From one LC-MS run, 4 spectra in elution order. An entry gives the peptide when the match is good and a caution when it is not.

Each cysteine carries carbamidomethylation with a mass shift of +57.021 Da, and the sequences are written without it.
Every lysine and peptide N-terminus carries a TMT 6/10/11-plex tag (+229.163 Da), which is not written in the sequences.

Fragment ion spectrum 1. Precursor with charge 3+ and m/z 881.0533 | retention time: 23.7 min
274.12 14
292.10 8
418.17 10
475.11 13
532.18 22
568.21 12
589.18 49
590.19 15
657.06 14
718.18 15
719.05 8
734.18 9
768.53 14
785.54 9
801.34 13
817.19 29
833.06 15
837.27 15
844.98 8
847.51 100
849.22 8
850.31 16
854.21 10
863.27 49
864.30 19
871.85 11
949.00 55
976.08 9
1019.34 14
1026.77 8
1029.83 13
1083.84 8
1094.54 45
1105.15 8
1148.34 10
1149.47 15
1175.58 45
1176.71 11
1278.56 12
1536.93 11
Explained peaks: 418.17 y4+, 475.11 y5+, 532.18 y6+, 568.21 b4+, 589.18 y7+, 590.19 y7+ iso1, 718.18 y8+, 719.05 y8+ iso1, 768.53 b13++, 833.06 b14++, 1019.34 b9+, 1026.77 b17++, 1083.84 b19++, 1148.34 b10+
Top hit: AGPLGGSSYEEEEEEEEGGGGGER isolated at M+1, probability 0.90
Elemental formula: C104[13C]4H163N28[15N]O48; Bonds covered: 10 of 23; Stretches of unproven order: A1-L4, G5-Y9, G21-R24

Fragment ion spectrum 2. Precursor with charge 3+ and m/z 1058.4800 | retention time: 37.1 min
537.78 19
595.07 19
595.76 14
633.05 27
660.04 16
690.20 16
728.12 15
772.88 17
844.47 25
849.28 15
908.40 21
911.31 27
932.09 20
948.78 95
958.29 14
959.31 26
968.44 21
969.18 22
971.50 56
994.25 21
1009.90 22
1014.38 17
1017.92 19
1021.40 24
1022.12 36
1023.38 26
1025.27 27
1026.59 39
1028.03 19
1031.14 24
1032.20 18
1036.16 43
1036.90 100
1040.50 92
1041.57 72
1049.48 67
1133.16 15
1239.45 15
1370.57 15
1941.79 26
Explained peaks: 537.78 b5++, 595.07 b6++, 660.04 b7++, 908.40 y7+, 911.31 b11++, 959.31 b4+ or b12-H2O++, 968.44 b12++, 1023.38 y8+, 1049.48 y17++, 1133.16 b15++
Top hit: QKDEDDEEEEDDDVDTMLIM[Oxidation]QR isolated at M+1, probability 0.55 or QKDEDDEEEEDDDVDTM[Oxidation]LIMQR isolated at M+1, probability 0.35
Positional isomers that this scan does not fully resolve.

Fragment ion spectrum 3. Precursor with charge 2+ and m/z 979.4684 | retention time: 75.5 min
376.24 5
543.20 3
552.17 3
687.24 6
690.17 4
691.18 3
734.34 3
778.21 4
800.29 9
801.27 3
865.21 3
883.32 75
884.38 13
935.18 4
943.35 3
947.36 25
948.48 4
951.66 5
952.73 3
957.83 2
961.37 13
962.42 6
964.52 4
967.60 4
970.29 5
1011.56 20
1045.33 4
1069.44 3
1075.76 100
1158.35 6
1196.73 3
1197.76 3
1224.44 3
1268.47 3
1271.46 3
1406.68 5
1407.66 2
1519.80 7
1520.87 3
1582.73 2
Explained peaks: 552.17 y5+, 687.24 b4+, 800.29 b5+, 801.27 b5+ iso1, 865.21 y8-H2O+, 883.32 y8+, 884.38 y8+ iso1, 947.36 b6+, 948.48 b6+ iso1, 1011.56 y9+, 1075.76 b7+, 1158.35 y10+, 1271.46 y11+, 1406.68 b10+, 1407.66 b10+ iso1, 1519.80 b11+, 1520.87 b11+ iso1
Top hit: CPEALFQPSFLGM[Oxidation]ES, probability 0.90
Elemental formula: C84[13C]4H133N18[15N]O27S2; Mass error: +3.0 ppm; Bonds covered: 6 of 14; Stretches of unproven order: C1-A4, P8-F10, G12-S15

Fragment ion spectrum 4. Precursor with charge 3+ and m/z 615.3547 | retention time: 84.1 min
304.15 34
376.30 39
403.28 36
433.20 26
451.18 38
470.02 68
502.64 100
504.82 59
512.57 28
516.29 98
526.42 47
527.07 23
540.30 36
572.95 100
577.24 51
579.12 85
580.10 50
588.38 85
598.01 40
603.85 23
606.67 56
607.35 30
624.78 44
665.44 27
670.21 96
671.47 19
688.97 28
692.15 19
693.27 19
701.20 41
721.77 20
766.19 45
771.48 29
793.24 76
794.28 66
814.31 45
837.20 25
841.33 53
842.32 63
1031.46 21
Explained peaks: 304.15 y2+, 470.02 b7++, 502.64 y8++, 526.42 b8++, 577.24 b9++, 579.12 y4+, 670.21 b4+, 692.15 y5+, 793.24 y6+, 841.33 b6+
Top hit: LVIN[Deamidated]GNPITIFQER, probability 0.65 or LVINGN[Deamidated]PITIFQER, probability 0.05
Positional isomers that this scan does not fully resolve.

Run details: The sample derives from Homo sapiens. Experimental condition: material: cells (streptavidin-enriched proximity-labeled proteins); genotype: doxycycline-inducible AT1R-APEX overexpression; extract: biotin-streptavidin enrichment; method: TMT multiplexed labeling, Orbitrap. Digestion enzyme: trypsin. Fragmentation was done with CID. Expect fragment mass errors of up to 0.5 m/z.